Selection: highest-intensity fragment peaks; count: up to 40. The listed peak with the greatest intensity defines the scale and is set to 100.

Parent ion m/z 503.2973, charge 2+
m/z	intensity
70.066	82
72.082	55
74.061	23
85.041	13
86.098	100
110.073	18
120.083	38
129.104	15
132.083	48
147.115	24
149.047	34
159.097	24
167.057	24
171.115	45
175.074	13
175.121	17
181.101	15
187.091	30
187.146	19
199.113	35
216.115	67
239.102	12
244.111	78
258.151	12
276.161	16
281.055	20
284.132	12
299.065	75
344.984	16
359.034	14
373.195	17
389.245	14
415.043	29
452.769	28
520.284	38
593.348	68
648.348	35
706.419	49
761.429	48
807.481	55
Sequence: TPTLSFLAR (confident)
PTMs: none
Error: +14.5 ppm
Matched intensity: 37%
Bond coverage: 4 of 8
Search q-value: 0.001
Organism: Homo sapiens
Neutral mass: 1004.580 Da
Marked peaks:
  86.098 imm L/I
  70.066 imm P
  593.348 y5
  807.481 y7
  171.115 a2
  120.083 imm F
  199.113 b2
  452.769 y8^2+
  74.061 a1
  175.121 y1
  181.101 b2-H2O

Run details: Sample: Homo sapiens. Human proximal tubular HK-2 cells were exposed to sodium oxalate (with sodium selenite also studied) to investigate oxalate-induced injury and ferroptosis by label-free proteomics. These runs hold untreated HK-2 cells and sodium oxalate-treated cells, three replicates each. Enzyme: trypsin. Instrument = Q Exactive; fragmentation = HCD.